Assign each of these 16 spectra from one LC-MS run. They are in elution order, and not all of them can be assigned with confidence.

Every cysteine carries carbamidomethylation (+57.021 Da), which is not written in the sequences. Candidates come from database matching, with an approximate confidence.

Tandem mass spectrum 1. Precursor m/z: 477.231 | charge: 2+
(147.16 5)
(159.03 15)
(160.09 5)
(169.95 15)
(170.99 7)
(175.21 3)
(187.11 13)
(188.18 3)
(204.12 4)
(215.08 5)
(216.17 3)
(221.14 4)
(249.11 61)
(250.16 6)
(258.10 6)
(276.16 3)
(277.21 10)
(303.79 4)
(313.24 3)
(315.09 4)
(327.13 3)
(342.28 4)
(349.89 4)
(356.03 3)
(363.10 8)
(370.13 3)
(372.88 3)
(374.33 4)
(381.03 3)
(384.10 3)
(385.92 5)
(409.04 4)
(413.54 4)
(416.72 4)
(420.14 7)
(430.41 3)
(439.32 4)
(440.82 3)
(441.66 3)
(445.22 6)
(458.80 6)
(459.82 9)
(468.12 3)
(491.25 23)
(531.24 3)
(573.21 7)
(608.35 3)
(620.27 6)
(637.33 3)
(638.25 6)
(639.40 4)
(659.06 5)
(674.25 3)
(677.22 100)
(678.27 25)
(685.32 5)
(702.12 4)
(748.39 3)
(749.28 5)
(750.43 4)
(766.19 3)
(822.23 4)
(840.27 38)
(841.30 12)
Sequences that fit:
1) LYGEAGSEK | confident
Elemental formula: C41H64N10O16; Matched intensity: 54%; Bonds covered: 8 of 8; Neutral mass: 952.447 Da
Peak assignments: y7+ 677.22; a2+ 249.11; y8+ 840.27; y5+ 491.25; y8+ isotope 841.30; b2+ 277.21; y3+ 363.10; b6-H2O+ 573.21; y4+ 420.14; y2-H2O+ 258.10; y6+ 620.27; b4-H2O+ 445.22; y1+ 147.16; y2+ 276.16

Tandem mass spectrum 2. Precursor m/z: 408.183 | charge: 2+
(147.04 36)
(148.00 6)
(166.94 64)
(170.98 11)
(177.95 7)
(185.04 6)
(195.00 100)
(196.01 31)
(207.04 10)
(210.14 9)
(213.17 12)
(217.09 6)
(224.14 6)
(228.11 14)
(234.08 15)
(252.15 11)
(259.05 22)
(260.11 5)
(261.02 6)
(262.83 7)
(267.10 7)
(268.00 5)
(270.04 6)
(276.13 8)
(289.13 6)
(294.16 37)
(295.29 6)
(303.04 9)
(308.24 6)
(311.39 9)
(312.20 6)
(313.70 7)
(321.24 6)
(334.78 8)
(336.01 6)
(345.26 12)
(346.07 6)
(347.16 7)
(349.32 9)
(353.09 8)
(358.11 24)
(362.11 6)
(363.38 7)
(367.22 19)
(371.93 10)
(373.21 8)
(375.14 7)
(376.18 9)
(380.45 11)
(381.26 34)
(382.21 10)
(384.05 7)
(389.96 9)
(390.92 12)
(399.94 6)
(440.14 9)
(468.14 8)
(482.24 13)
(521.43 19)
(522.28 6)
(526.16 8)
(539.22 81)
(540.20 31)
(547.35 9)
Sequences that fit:
1) EM(ox)GTSFK | likely
Neutral mass: 814.351 Da
Peak assignments: y5+ 539.22; y2+ 294.16; y1+ 147.04; y3+ 381.26; y5+ isotope 540.20; b2-H2O+ 259.05; y4+ 482.24; y3+ isotope 382.21; y2-H2O+ 276.13

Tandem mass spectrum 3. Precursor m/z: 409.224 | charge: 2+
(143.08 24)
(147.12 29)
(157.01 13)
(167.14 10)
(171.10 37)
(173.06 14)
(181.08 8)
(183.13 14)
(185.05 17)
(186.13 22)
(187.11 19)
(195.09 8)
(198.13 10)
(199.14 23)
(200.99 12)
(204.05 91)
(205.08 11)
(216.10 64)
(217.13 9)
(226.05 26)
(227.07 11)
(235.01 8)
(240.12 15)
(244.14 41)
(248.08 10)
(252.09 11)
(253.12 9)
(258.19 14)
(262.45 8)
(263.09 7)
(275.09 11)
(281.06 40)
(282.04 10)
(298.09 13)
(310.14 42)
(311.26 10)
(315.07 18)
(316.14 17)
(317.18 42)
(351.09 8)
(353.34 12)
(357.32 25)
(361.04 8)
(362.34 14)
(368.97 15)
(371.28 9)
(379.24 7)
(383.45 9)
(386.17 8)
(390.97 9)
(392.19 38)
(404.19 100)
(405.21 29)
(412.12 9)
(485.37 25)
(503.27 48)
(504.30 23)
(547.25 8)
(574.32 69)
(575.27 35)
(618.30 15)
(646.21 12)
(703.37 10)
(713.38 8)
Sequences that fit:
1) NEAVSIGK | confident
Elemental formula: C34H60N10O13; Matched intensity: 49%; Bonds covered: 7 of 7; Neutral mass: 816.433 Da
Peak assignments: y4+ 404.19; y2+ 204.05; y6+ 574.32; a2+ 216.10; y5+ 503.27; y3+ 317.18; b2+ 244.14; y6+ isotope 575.27; y4+ isotope 405.21; y1+ 147.12; b2-H2O+ 226.05; y2-H2O+ 186.13; b3+ 315.07; b3-NH3+ 298.09; y5++ 252.09; y7+ 703.37; y4-H2O+ or a4+ 386.17

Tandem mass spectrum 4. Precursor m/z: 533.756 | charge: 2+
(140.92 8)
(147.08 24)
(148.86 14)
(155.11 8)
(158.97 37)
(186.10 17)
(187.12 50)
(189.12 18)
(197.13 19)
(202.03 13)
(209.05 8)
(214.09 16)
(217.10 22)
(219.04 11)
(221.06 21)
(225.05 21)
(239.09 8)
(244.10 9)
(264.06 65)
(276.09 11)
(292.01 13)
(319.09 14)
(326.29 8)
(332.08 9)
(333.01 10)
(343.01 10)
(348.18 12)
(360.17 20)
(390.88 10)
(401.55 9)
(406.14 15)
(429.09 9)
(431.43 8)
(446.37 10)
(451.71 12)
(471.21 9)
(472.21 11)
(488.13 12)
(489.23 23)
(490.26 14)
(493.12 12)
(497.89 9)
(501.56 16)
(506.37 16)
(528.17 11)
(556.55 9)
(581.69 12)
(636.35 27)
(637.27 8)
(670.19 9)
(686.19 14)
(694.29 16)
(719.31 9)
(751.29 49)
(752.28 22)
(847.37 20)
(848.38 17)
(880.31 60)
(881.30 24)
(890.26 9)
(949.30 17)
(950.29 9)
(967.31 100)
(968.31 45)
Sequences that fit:
1) VSEDFENVK | confident
Elemental formula: C46H71N11O18; Matched intensity: 43%; Bonds covered: 7 of 8; Neutral mass: 1065.497 Da
Peak assignments: y8+ 967.31; y7+ 880.31; b2+ 187.12; y6+ 751.29; y8+ isotope 968.31; a2+ 158.97; y5+ 636.35; y1+ 147.08; y7+ isotope 881.30; y4+ 489.23; y6+ isotope 752.28; y3+ 360.17; y4-NH3+ 472.21; y4-H2O+ 471.21; y5+ isotope 637.27

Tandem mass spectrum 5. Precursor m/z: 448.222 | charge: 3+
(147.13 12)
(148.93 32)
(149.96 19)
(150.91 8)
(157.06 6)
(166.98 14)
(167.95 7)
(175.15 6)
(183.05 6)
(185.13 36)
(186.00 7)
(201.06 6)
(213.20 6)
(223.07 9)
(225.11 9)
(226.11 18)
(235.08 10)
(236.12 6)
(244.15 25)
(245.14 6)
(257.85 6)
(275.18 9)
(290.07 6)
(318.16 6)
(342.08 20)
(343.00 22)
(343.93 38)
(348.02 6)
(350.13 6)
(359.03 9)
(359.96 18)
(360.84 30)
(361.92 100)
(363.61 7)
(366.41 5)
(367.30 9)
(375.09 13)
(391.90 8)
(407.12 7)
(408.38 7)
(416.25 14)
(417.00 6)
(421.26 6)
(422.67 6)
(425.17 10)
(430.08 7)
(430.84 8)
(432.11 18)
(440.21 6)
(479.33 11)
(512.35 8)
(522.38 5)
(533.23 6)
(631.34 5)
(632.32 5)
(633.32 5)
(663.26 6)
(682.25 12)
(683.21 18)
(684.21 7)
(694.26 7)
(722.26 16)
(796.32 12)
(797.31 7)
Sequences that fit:
1) ETM(ox)GSVPIHMPK | likely
Neutral mass: 1341.644 Da
Peak assignments: y6++ 361.92; y2+ 244.15; b7++ or b3-H2O+ 359.96; y2-H2O+ 226.11; y6+ 722.26; b8++ 416.25; y3+ 375.09; y1+ 147.13; y4+ 512.35; a3+ 350.13

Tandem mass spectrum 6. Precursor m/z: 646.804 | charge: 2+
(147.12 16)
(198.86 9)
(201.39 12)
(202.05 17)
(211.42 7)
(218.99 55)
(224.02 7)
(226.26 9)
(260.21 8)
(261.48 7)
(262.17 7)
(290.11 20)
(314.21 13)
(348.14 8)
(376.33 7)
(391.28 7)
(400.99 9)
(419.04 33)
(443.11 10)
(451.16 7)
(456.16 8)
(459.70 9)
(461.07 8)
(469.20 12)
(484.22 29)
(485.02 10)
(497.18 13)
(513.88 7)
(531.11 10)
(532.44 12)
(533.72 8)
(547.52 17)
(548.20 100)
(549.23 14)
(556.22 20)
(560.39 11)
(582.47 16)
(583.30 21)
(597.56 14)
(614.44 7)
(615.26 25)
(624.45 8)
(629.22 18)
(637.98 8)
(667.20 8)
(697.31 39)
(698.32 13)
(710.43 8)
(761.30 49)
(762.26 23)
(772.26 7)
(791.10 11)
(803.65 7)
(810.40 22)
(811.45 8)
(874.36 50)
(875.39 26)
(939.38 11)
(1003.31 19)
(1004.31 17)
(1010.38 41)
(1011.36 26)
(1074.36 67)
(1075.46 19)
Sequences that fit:
1) AM(ox)AELNVPM(ox)ER | probable
Elemental formula: C52H89N15O19S2; Matched intensity: 47%; Bonds covered: 6 of 10; Neutral mass: 1291.593 Da
Peak assignments: y4+ 548.20; y9+ 1074.36; b2+ 218.99; y7+ 874.36; y6+ 761.30; b4+ 419.04; y7+ isotope 875.39; y6+ isotope 762.26; b3+ 290.11; y8+ 1003.31; y9+ isotope 1075.46; b6-NH3+ or y5-H2O+ 629.22; y4+ isotope 549.23; y4-NH3+ 531.11; b4-H2O+ 400.99; p-H2O++ 637.98; a3+ 262.17; y3+ 451.16

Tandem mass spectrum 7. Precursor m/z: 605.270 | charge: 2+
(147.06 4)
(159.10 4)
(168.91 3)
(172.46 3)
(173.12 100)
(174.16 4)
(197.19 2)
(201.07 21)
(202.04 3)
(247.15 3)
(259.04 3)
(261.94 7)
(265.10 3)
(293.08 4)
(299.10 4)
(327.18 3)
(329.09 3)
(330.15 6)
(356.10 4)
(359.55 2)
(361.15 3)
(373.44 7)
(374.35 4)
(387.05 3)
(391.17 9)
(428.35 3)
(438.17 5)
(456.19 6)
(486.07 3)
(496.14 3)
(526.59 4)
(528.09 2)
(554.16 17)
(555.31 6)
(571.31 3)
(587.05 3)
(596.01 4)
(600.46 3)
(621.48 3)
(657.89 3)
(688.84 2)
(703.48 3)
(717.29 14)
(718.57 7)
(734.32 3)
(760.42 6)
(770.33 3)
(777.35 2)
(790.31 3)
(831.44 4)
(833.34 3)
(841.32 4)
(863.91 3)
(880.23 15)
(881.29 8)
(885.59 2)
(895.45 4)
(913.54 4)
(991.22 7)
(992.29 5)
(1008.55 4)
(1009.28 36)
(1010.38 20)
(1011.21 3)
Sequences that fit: no peptide assigned
Neutral mass: 1208.525 Da

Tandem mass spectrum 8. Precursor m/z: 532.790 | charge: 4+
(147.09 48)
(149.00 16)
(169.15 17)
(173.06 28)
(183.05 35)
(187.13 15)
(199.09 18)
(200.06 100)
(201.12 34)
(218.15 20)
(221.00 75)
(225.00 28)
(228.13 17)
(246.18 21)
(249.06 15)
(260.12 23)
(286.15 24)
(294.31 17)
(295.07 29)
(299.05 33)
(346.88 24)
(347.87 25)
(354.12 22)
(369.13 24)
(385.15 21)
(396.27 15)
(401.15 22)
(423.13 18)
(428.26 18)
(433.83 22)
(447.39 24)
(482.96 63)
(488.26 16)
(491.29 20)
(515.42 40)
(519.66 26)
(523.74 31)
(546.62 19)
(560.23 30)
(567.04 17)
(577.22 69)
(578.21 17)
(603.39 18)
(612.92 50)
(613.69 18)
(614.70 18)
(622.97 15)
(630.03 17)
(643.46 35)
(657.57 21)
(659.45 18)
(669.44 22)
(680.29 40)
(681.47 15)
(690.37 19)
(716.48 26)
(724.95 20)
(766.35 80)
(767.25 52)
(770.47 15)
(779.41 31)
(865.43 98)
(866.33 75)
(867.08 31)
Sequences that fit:
1) VTPVAQMKVEEKEVLGGDAK | likely
Neutral mass: 2127.131 Da
Peak assignments: y2-H2O+ 200.06; y1+ 147.09; y18+++ 643.46; b2-H2O+ 183.05; y10++ or b14+++ 523.74; y6+ 560.23; a2+ 173.06; y5+ 447.39; y2+ 218.15; y7+ 659.45; b8++ 428.26

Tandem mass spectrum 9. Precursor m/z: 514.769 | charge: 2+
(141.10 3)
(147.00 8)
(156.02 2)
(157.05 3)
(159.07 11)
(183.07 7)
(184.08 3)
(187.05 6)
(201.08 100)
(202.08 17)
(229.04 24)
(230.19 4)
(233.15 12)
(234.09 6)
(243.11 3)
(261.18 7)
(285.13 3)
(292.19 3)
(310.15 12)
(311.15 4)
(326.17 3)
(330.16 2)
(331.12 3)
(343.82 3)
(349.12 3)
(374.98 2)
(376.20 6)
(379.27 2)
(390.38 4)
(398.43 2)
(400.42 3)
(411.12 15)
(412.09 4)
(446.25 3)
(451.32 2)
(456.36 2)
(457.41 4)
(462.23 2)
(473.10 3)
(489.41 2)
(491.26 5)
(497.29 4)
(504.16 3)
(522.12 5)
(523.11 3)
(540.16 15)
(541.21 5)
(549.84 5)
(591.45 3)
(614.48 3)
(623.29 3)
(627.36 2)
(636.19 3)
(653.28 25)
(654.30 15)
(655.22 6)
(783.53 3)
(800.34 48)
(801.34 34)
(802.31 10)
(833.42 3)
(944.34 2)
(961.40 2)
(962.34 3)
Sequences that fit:
1) DLFLETYK | confident
Elemental formula: C49H73N9O15; Matched intensity: 52%; Bonds covered: 6 of 7; Neutral mass: 1027.523 Da
Peak assignments: a2+ 201.08; y6+ 800.34; y5+ 653.28; b2+ 229.04; y3+ 411.12; y4+ 540.16; y2+ 310.15; y1+ 147.00; b3+ 376.20; y4-H2O+ 522.12; y4+ isotope 541.21; y3+ isotope 412.09; y2-H2O+ 292.19

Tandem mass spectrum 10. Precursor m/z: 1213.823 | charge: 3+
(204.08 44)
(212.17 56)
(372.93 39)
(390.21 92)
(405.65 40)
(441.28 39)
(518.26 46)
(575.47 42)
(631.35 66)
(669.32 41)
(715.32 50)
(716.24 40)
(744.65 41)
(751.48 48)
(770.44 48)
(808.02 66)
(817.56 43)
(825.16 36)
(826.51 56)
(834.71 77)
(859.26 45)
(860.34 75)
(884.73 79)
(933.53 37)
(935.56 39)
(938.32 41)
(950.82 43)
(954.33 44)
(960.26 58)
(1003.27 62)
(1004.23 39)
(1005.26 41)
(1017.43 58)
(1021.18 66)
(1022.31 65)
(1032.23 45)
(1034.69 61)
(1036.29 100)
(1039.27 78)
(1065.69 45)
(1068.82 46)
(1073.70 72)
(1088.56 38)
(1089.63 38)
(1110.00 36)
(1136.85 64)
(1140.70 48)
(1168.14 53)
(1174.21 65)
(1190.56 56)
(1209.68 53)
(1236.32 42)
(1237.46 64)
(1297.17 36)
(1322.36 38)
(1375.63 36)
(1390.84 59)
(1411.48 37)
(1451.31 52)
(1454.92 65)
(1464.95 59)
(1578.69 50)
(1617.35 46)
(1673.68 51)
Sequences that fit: unknown
Neutral mass: 3638.447 Da

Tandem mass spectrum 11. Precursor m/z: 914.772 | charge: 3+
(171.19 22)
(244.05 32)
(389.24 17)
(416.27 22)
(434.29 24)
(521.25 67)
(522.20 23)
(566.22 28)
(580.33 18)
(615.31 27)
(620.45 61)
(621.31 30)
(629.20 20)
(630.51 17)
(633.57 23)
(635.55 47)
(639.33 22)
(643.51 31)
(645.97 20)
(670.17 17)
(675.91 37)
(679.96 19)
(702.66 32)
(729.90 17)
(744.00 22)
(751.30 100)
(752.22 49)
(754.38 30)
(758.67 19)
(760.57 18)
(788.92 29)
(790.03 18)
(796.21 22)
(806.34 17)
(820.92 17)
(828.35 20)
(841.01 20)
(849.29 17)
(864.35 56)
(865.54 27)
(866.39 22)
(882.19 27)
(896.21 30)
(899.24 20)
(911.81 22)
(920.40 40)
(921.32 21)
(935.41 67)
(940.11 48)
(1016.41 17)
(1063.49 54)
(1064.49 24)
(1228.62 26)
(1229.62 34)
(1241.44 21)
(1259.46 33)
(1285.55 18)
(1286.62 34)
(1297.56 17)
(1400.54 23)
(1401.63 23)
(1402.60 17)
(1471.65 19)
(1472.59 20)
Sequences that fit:
1) VVMEKPEEDDSVSSFQALMVSTASR | probable
Elemental formula: C115H188N30O43S2; Matched intensity: 42%; Bonds covered: 10 of 24; Neutral mass: 2741.294 Da
Peak assignments: y7+ 751.30; y9+ 935.41; y5+ 521.25; y6+ 620.45; y8+ 864.35; y10+ 1063.49; y7+ isotope 752.22; b17++ 940.11; b11+ 1259.46; y2-H2O+ 244.05; y6+ isotope 621.31; y8+ isotope 865.54; y10+ isotope 1064.49; y4+ 434.29; y5+ isotope 522.20; b11-H2O+ or b23++ 1241.44; b12++ 679.96; y12+ 1297.56; b11++ 630.51

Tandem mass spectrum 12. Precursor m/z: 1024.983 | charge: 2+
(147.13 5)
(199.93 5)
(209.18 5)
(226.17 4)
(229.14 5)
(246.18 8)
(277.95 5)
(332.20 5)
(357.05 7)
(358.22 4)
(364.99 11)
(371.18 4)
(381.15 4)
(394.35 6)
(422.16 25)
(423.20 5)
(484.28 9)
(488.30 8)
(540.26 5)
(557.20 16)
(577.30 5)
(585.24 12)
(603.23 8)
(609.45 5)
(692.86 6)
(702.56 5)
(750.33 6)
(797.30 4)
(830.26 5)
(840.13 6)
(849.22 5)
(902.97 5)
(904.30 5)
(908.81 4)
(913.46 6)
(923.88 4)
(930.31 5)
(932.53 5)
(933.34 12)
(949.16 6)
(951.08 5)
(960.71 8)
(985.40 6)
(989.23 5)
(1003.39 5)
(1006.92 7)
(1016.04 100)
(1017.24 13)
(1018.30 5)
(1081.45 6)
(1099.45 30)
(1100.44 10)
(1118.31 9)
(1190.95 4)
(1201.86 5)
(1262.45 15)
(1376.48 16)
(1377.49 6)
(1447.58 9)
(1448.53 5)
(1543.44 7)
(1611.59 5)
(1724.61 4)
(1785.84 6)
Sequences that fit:
1) QPVGGYANYGEYFDLEVK | confident
Elemental formula: C95H133N21O30; Matched intensity: 62%; Bonds covered: 13 of 17; Neutral mass: 2047.951 Da
Peak assignments: p-H2O++ 1016.04; y9+ 1099.45; b5-NH3+ 422.16; y11+ 1376.48; y10+ 1262.45; b6-NH3+ or y5-H2O+ 585.24; b9-NH3+ 933.34; b4-NH3+ 364.99; y9+ isotope 1100.44; y12+ 1447.58; b11-H2O+ 1118.31; y17++ 960.71; y4+ 488.30; y5+ 603.23; y2+ 246.18; y3-H2O+ 357.05; b16-H2O+ 1785.84; y6+ 750.33; y11+ isotope 1377.49; y7+ 913.46; y9-H2O+ 1081.45; y1+ 147.13; b5-NH3+ isotope 423.20; y2-NH3+ 229.14; y12+ isotope 1448.53; b2+ 226.17; y15+ 1724.61

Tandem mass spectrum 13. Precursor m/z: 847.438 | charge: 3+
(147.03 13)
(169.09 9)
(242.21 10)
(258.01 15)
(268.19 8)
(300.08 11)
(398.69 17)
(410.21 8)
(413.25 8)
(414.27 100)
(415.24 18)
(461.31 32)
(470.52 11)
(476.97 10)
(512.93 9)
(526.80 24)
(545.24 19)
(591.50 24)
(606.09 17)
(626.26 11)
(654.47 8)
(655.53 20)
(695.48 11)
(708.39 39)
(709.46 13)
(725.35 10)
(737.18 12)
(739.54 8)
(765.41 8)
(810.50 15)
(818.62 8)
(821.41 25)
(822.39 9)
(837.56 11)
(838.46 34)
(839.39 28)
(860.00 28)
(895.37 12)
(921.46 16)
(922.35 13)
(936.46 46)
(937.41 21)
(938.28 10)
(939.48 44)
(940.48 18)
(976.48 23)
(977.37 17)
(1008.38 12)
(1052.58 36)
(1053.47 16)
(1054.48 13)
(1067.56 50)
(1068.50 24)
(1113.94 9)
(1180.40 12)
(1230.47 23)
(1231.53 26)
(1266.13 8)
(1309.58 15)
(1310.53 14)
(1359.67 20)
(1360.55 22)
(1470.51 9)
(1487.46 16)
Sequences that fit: no confident match
Neutral mass: 2539.292 Da

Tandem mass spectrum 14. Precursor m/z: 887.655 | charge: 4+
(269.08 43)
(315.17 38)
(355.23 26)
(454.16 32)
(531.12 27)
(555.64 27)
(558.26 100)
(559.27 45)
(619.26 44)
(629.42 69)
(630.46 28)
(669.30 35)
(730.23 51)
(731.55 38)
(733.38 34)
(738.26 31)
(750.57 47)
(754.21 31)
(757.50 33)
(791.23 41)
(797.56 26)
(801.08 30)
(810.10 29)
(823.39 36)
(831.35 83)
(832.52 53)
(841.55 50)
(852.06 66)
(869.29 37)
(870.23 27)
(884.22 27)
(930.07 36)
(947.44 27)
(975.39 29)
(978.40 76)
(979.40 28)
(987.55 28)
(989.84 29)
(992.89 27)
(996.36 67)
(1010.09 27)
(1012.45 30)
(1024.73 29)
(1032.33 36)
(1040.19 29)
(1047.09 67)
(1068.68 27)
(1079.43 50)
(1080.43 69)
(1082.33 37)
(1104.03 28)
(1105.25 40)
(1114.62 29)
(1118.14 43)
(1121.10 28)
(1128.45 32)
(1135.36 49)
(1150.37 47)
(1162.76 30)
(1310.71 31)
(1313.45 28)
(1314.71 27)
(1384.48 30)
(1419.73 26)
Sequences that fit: none found
Neutral mass: 3546.591 Da

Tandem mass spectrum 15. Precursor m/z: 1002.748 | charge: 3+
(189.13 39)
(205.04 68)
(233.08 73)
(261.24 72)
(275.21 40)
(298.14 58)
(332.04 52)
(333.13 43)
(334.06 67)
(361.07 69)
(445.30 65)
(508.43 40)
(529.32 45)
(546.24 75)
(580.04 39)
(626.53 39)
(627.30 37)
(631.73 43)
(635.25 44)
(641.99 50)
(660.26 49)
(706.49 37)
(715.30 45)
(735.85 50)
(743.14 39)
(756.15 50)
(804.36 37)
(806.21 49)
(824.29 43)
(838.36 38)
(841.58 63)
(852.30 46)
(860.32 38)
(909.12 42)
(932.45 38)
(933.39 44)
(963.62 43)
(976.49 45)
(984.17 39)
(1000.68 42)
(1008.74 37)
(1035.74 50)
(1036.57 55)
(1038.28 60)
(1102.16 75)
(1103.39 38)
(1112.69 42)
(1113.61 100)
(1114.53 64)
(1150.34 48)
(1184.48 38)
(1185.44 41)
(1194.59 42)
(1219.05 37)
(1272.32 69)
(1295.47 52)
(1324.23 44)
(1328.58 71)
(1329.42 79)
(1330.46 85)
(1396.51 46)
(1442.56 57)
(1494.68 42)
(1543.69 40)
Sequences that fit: no peptide assigned
Neutral mass: 3005.222 Da

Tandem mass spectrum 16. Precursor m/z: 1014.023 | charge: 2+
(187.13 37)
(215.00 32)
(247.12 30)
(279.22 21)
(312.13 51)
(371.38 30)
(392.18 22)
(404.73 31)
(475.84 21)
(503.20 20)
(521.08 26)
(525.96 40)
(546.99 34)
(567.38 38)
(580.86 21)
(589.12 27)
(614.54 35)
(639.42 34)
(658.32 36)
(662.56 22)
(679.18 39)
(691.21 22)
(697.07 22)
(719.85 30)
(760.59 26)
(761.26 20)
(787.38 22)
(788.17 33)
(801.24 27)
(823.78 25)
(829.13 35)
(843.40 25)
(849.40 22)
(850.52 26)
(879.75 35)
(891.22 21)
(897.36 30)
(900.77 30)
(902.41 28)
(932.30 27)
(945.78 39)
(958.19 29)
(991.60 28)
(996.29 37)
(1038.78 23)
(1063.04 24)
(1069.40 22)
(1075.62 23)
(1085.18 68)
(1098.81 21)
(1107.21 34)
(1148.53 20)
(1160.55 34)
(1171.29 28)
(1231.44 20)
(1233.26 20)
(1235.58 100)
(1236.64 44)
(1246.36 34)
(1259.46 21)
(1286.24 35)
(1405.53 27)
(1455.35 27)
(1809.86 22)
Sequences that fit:
1) DYLETGISAIDSLM(ox)TLIR | probable
Elemental formula: C88H147N21O31S; Matched intensity: 21%; Bonds covered: 8 of 17; Neutral mass: 2026.031 Da
Peak assignments: y11+ 1235.58; y11+ isotope 1236.64; b6+ 679.18; b11-H2O+ 1160.55; b9-H2O+ 932.30; y13+ 1405.53; b4+ 521.08; b3+ 392.18; y7+ 849.40; b2+ 279.22; b4-H2O+ 503.20; y10+ 1148.53

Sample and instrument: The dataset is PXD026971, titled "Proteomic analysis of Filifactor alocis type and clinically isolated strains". Derived from Filifactor alocis. The study compares the whole proteomes of a Filifactor alocis reference strain and nine clinical oral isolates by label-free quantification, in triplicate cultures per strain. Strains carrying the RTX toxin gene ftxA are compared with strains lacking it. Plate-grown cells (FAA, anaerobic, 3 days) suspended in PBS, digested with PreOmics iST kit; nano-LC C18 (EASY-Spray) 110 min gradient, Orbitrap Fusion DDA, HCD ion trap MS/MS; pooled reference sample for Progenesis label-free quantification. Sample conditions: material: cells; medium: fastidious anaerobe agar; time: 3 days; extract: tryptic digest (PreOmics iST). The proteins had been digested by trypsin. Instrument: Orbitrap Fusion, HCD. Fragments were measured at unit resolution, so match them within 0.5 m/z.